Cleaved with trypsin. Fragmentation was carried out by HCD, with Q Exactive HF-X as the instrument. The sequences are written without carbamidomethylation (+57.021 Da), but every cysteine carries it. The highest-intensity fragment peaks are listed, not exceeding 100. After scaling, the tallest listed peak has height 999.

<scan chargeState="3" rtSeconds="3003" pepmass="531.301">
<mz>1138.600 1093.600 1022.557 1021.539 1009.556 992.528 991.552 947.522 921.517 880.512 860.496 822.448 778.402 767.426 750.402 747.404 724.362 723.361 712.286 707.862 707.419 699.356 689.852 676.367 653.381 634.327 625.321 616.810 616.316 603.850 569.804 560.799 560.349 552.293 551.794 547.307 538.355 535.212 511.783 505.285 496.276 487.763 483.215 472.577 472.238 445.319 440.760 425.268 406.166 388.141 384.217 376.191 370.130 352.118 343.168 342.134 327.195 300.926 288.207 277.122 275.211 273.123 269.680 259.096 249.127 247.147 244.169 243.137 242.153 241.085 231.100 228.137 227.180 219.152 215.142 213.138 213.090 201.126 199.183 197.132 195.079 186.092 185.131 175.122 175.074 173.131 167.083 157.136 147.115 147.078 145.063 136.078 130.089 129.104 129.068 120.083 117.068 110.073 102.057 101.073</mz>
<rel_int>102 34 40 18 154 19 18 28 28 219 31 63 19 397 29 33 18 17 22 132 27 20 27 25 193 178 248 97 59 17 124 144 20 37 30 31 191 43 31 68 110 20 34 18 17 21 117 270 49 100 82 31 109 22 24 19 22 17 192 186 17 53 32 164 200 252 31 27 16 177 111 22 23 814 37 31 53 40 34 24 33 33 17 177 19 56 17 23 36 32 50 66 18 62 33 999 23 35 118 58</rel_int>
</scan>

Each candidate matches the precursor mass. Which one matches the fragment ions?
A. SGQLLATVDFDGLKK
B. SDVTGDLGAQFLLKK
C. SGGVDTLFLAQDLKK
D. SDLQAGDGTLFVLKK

SGQLLATVDFDGLKK (A). Series b and y, matched ions: 14 for A, 2 for B, 3 for C and 2 for D.

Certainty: 0.99
Peak assignments: imm(F) at 120.083 | y7 at 822.448 | y1-18 at 129.104 | imm(Q) at 101.073 | b3 at 273.123 | b2 at 145.063 | y9 at 1022.557 | y1 at 147.115 | y10 at 1093.600 | y9^2+ at 511.783 | y10^2+ at 547.307 | y8 at 921.517 | y6 at 707.419 | a2 at 117.068 | y4 at 445.319 | y5 at 560.349 | y1-17 at 130.089 | y2 at 275.211 | y11^2+ at 603.850